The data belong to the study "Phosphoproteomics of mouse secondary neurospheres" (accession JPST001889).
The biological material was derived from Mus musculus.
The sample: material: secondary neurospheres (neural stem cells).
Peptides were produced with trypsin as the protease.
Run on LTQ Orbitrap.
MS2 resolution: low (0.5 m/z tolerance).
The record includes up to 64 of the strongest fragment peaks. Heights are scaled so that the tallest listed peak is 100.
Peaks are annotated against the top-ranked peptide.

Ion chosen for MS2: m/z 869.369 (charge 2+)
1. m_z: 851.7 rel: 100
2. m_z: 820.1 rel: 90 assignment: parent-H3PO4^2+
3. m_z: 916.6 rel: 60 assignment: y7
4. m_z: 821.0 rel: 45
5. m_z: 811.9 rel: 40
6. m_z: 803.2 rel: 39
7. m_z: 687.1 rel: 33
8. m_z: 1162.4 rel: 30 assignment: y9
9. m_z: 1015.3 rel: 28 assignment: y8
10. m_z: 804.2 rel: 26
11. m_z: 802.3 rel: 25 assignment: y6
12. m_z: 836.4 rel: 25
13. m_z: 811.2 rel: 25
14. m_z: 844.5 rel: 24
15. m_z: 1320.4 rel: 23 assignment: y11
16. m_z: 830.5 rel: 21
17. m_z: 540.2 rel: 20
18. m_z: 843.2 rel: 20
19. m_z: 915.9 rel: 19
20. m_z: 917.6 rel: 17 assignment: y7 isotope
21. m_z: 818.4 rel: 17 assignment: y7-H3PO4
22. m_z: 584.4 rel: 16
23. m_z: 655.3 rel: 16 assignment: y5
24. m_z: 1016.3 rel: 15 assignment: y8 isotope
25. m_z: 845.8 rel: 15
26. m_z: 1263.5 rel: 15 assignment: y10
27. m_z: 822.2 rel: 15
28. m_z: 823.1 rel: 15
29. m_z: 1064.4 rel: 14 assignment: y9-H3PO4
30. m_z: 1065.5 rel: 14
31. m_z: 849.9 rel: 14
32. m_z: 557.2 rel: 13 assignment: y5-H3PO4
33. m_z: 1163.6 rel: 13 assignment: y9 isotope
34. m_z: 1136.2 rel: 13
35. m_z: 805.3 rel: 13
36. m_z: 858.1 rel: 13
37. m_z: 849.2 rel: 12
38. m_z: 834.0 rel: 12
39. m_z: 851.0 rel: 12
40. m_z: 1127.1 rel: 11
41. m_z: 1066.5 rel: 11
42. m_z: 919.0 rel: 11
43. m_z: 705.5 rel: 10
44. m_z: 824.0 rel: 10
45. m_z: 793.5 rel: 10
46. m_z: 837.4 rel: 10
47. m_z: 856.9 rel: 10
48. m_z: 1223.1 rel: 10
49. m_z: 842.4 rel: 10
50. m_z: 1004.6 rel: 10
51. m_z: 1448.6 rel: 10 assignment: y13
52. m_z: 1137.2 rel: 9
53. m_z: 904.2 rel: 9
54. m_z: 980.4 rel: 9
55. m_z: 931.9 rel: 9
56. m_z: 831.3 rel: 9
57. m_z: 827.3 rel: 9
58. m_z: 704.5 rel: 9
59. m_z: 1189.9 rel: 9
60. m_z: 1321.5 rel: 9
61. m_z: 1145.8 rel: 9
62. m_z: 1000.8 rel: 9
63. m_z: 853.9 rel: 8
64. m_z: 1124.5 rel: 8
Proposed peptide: EC(+57.02)GAGTFVNFAS(+79.97)LER
Certainty: 99%
Modifications: carbamidomethylation on C2 and phosphorylation on S12
Molecular formula: C71H109N20O27PS
Monoisotopic mass: 1736.7229 Da
Intensity explained: 32%
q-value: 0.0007
Measured neutral mass: 1736.723 Da